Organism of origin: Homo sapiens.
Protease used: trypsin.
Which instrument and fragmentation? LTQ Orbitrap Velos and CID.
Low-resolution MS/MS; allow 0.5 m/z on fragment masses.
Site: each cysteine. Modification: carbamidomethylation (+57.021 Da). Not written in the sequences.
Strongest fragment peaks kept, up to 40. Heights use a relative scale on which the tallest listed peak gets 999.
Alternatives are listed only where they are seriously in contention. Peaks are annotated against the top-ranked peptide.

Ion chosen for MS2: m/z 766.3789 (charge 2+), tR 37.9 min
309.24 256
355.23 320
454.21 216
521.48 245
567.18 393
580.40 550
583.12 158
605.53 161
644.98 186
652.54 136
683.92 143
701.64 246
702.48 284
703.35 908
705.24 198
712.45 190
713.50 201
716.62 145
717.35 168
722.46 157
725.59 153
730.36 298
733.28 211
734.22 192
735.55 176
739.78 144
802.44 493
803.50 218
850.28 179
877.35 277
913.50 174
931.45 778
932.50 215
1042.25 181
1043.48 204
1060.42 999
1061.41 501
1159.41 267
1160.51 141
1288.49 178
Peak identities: 309.24 (y3), 355.23 (b3-18), 454.21 (b4-18), 567.18 (y5), 580.40 (y10^2), 583.12 (b5-18), 644.98 (y11^2), 703.35 (y6), 730.36 (b6), 802.44 (y7), 803.50 (y7 isotope), 913.50 (y8-18), 931.45 (y8), 932.50 (y8 isotope), 1043.48 (y9-17), 1060.42 (y9), 1061.41 (y9 isotope), 1159.41 (y10), 1160.51 (y10 isotope), 1288.49 (y11)
Peptide call: ENEVEEVK[+8.0142]EEGPK[+8.0142] (prob. 99%)
PTMs: a heavy SILAC label on K8 and a heavy SILAC label on K13
Molecular formula: C51[13C]12H102N12[15N]4O27
Calculated monoisotopic mass: 1530.7384 Da
Mass error: +3.1 ppm
Backbone bonds with an ion: 8 of 12
Protein: SERPINE1 mRNA-binding protein 1 (SERBP1, Q8NC51)
Location: 274-286
Taxon: Homo sapiens
Observed mass: 1530.743 Da
Residues the ladder does not order: E1-N2, G11-K13